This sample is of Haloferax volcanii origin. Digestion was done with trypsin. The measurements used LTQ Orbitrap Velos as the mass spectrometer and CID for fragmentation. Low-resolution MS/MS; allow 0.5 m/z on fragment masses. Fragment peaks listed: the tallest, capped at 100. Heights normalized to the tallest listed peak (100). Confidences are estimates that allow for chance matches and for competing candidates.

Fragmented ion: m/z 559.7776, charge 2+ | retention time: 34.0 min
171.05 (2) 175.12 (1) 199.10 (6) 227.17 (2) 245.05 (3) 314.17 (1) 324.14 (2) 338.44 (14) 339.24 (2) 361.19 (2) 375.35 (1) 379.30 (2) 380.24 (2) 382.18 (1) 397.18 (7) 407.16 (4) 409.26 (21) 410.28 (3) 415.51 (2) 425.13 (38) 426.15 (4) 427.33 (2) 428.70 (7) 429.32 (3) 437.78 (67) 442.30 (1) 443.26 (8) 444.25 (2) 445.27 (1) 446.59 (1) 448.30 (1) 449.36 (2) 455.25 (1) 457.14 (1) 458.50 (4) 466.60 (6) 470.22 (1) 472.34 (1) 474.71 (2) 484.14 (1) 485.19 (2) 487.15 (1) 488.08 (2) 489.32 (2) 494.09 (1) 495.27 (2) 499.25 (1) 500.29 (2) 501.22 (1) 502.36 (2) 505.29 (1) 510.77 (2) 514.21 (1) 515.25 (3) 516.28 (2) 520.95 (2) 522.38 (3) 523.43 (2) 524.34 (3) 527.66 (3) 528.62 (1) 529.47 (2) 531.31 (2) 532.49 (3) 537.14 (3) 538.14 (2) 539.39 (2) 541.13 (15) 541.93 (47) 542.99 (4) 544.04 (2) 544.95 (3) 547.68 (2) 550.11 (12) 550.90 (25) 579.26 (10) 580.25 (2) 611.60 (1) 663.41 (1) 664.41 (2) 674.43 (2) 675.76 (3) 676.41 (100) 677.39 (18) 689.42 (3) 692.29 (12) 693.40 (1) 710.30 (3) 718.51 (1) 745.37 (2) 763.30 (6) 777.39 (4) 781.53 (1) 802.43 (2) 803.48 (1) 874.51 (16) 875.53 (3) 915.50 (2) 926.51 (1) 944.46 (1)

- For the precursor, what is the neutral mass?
  By the relation M = (m/z − 1.00728) × 2, M is 1117.541 Da.

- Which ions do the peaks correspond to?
  245.05  b(2)
409.26  y(3)
410.28  y(3) isotope
425.13  b(4)-H2O
437.78  y(8)++
443.26  b(4)
444.25  b(4) isotope
495.27  y(9)++
522.38  y(4)
550.90  p-H2O++
579.26  y(5) or b(6)-H2O
676.41  y(6)
677.39  y(6) isotope
692.29  b(7)-H2O
693.40  b(7)-H2O isotope
710.30  b(7)
763.30  b(8)-H2O
777.39  y(7)
874.51  y(8)
875.53  y(8) isotope

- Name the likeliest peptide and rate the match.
  EDPTPGLAYR
Reliability: high, 99%

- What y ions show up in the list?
  y3, y4, y6, y7, y8 and y9.

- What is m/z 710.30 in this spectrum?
  Identity of m/z 710.30: b(7) - the first 7 residues (EDPTPGL), charge 1+.

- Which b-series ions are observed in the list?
  b2, b4 and b7.